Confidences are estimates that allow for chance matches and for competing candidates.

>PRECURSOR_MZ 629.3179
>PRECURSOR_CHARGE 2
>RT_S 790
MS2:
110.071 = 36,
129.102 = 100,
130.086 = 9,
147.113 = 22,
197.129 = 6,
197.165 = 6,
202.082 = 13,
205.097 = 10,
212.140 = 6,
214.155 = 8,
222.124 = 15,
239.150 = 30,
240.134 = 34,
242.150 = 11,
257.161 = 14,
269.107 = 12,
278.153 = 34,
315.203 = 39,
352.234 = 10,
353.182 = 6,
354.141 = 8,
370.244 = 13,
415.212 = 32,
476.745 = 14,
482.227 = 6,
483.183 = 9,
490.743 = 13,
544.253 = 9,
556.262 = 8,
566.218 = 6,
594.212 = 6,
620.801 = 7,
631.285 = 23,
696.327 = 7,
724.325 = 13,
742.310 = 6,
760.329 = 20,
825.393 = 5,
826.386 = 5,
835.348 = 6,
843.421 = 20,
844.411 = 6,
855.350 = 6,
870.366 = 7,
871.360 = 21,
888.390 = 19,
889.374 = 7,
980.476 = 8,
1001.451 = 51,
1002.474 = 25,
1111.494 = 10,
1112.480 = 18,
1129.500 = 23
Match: KQIQESEHMK (0.99)
Modifications: none
Theoretical neutral mass: 1256.6183 Da
Mass error: +2.3 ppm
Intensity explained: 62%
Protein's organism: Homo sapiens
Measured neutral mass: 1256.621 Da
What each peak is: immonium H (110.071); y1-18 (129.102); y1-17 (130.086); y1 (147.113); internal-QI-28 (214.155); b2-18 (239.150); b2-17 (240.134); internal-QI (242.150); b2 (257.161); internal-HM (269.107); y2 (278.153); b3-18 (352.234); internal-SEH (354.141); b3 (370.244); y3 (415.212); b8-17^2+ (482.227); internal-ESEH (483.183); b8^2+ (490.743); y4 (544.253); b9^2+ (556.262); prec-17^2+ (620.801); y5 (631.285); y6 (760.329); b7 (843.421); y7-17 (871.360); y7 (888.390); b8 (980.476)

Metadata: Organism of origin: Homo sapiens. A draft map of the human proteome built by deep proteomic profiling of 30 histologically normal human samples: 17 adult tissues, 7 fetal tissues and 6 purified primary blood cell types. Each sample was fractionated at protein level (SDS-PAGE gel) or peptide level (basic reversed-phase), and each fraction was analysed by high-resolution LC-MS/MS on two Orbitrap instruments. Recorded for this sample: clinical group: histologically normal; time: adult; material: ovary; extract: basic reversed-phase peptide fractionation; method: basic reversed-phase fractionation, LTQ Orbitrap Elite; fraction: 11. Digestion enzyme: trypsin. These are HCD spectra.